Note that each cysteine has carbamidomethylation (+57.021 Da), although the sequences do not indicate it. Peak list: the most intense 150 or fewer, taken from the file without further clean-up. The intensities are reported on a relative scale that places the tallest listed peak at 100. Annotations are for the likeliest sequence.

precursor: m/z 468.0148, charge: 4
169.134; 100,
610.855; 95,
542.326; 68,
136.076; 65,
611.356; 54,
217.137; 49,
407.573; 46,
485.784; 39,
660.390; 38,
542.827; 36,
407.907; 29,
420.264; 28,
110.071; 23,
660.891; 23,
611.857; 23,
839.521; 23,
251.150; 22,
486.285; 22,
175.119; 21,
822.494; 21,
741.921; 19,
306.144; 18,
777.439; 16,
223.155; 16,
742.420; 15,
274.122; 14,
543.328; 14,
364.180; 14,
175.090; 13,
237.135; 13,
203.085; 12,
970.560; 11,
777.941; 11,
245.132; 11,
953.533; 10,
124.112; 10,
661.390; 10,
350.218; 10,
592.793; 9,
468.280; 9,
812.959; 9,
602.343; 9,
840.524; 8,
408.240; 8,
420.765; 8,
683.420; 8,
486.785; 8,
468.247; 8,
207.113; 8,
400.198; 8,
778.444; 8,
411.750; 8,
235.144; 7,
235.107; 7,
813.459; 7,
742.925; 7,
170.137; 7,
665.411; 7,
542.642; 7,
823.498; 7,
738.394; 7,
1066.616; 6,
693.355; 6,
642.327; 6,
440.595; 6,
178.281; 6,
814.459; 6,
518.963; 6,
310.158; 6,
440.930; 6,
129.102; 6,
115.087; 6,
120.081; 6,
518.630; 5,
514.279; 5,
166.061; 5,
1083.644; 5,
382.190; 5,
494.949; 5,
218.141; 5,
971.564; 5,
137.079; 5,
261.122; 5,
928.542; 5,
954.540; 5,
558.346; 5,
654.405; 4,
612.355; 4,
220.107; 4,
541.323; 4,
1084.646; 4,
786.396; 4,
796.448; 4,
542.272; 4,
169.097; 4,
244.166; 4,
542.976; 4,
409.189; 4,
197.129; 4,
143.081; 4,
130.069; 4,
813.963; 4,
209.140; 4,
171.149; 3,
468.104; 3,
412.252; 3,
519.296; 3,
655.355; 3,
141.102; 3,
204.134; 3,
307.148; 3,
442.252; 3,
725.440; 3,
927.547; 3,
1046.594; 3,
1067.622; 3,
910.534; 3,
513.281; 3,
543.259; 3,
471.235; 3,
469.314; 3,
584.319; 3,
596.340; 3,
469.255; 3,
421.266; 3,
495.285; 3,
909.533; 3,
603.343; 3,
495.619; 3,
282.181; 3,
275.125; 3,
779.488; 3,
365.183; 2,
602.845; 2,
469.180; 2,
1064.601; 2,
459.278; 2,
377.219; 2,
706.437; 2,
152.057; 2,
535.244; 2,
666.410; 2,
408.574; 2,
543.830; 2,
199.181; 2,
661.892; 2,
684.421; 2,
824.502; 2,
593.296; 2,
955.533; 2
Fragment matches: [(110.07, "Imm-H"), (115.09, "int(AA-CO)"), (136.08, "Imm-Y"), (137.08, "Imm-Y M+1"), (141.10, "int(PA-CO)"), (143.08, "int(AA)"), (169.10, "int(PA)"), (175.09, "int(MA-CO)"), (175.12, "y1"), (203.09, "int(MA)"), (207.11, "int(AY-CO)"), (209.14, "int(VH-CO)"), (217.14, "a2"), (218.14, "a2 M+1"), (223.16, "int(HL-CO)"), (235.11, "int(AY)"), (237.14, "int(VH)"), (245.13, "b2"), (251.15, "int(HL)"), (274.12, "int(MAA)"), (275.13, "int(MAA) M+1"), (282.18, "int(PAL)"), (306.14, "int(AAY)"), (307.15, "int(AAY) M+1"), (350.22, "int(VHL)"), (382.19, "int(HLM)"), (400.20, "int(YVH)"), (407.57, "y10+++"), (407.91, "y10+++ M+1"), (408.24, "y10+++ M+2"), (408.57, "y10+++ M+3"), (411.75, "y7-NH3++"), (412.25, "int(ALVQ)"), (420.26, "y7++"), (420.77, "y7++ M+1"), (421.27, "y7++ M+2"), (440.60, "y11+++"), (440.93, "y11+++ M+1"), (442.25, "y3-NH3"), (459.28, "y3"), (471.24, "int(AYVH)"), (485.78, "y8++"), (486.29, "y8++ M+1"), (486.79, "y8++ M+2"), (494.95, "y12+++"), (495.29, "y12+++ M+1"), (495.62, "y12+++ M+2"), (513.28, "int(YVHL)"), (518.63, "y13+++"), (518.96, "y13+++ M+1"), (519.30, "y13+++ M+2"), (541.32, "y4-NH3"), (542.33, "y9++"), (542.83, "y9++ M+1"), (543.33, "y9++ M+2"), (543.83, "y9++ M+3"), (558.35, "y4"), (602.34, "y10-NH3++"), (602.85, "y10-NH3++ M+1"), (603.34, "y10-NH3++ M+2"), (610.86, "y10++"), (611.36, "y10++ M+1"), (611.86, "y10++ M+2"), (612.36, "y10++ M+3"), (654.41, "y5-NH3"), (660.39, "y11++"), (660.89, "y11++ M+1"), (661.39, "y11++ M+2"), (661.89, "y11++ M+3"), (665.41, "int(PALVQR)"), (666.41, "int(PALVQR) M+1"), (725.44, "y6-NH3"), (741.92, "y12++"), (742.42, "y12++ M+1"), (742.93, "y12++ M+2"), (777.44, "y13++"), (777.94, "y13++ M+1"), (778.44, "y13++ M+2"), (786.40, "b7"), (812.96, "y14++"), (813.46, "y14++ M+1"), (813.96, "y14++ M+2"), (814.46, "y14++ M+3"), (822.49, "y7-NH3"), (823.50, "y7-NH3 M+1"), (824.50, "y7-NH3 M+2"), (839.52, "y7"), (840.52, "y7 M+1"), (953.53, "y8-NH3"), (954.54, "y8-NH3 M+1"), (970.56, "y8"), (971.56, "y8 M+1"), (1066.62, "y9-NH3"), (1067.62, "y9-NH3 M+1"), (1083.64, "y9"), (1084.65, "y9 M+1")]
Possible identities:
- LMAAYVHLMPALVQRR, 99%
Mods: none
Elemental formula: C84H141N25O19S2
Theoretical neutral mass: 1868.0277 Da
Mass error: +1.3 ppm
Share of listed intensity explained: 78%
Backbone bonds with an ion: 11 of 15
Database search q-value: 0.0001
Residues the ladder does not order: L1-M2, P10-L12, Q14-R15

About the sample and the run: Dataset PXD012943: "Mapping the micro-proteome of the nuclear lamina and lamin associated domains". The sample material stems from Mus musculus. The peptides come from proteins digested with trypsin. Instrument and fragmentation method: LTQ Orbitrap, HCD.